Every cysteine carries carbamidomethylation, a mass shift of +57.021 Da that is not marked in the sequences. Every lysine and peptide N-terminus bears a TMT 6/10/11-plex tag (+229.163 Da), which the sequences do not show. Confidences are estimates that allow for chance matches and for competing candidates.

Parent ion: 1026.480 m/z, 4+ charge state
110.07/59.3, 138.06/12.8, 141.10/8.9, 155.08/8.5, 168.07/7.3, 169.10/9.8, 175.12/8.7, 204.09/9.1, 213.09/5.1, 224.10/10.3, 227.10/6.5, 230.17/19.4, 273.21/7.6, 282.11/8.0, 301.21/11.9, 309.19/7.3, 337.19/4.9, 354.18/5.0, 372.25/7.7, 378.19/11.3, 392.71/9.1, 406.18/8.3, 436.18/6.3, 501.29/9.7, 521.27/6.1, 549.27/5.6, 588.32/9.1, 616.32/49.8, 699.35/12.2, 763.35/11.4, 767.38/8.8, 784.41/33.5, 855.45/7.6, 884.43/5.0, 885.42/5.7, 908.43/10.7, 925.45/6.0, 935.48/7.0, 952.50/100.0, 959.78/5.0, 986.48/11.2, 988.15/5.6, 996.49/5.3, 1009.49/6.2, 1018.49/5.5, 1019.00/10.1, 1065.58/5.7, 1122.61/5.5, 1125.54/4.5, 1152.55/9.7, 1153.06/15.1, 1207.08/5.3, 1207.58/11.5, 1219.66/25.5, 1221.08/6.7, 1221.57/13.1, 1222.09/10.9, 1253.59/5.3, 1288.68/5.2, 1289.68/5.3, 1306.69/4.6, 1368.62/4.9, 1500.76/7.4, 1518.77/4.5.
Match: AAEDM(+15.99)PEAEQDLERAPT(+79.97)PGGGHPDSPGLPAPAGQQQR
Reliability: 60%
Competing matches: AAEDM(+15.99)PEAEQDLERAPTPGGGHPDS(+79.97)PGLPAPAGQQQR - 25%
Protein: Amyloid-beta A4 precursor protein-binding family A member 1 (Apba1, B2RUJ5)
Location: 293-329
Species: Mus musculus
Assignments for the leading candidate: 110.07 = immonium H, 141.10 = int. AP-CO, 155.08 = int. PG, 169.10 = int. AP, 175.12 = y1, 213.09 = int. PD, 227.10 = int. PE, 230.17 = cleaved tag, 273.21 = a1, 301.21 = b1, 337.19 = int. PAPA, 354.18 = int. PAGQ, 372.25 = b2, 392.71 = y7^2, 406.18 = int. PGGGH, 501.29 = b3, 588.32 = a4, 616.32 = b4, 699.35 = b5-CH4SO, 763.35 = b5, 767.38 = y7-NH3, 784.41 = y7, 855.45 = y8, 925.45 = b7-CH4SO, 935.48 = y9-NH3, 952.50 = y9, 996.49 = b8-CH4SO, 1065.58 = y10, 1122.61 = y11, 1125.54 = b9-CH4SO, 1219.66 = y12, 1253.59 = b10-CH4SO, 1288.68 = y13-H2O, 1289.68 = y13-H2O 13C, 1306.69 = y13, 1368.62 = b11-CH4SO, 1500.76 = y15-H2O, 1518.77 = y15

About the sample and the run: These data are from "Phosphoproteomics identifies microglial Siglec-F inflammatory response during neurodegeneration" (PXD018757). This sample is of Mus musculus origin. Sample details: method: TMT labelled, phosphopeptide enrichment, LC-MS/MS. Digestion: trypsin. How were the ions fragmented? By HCD.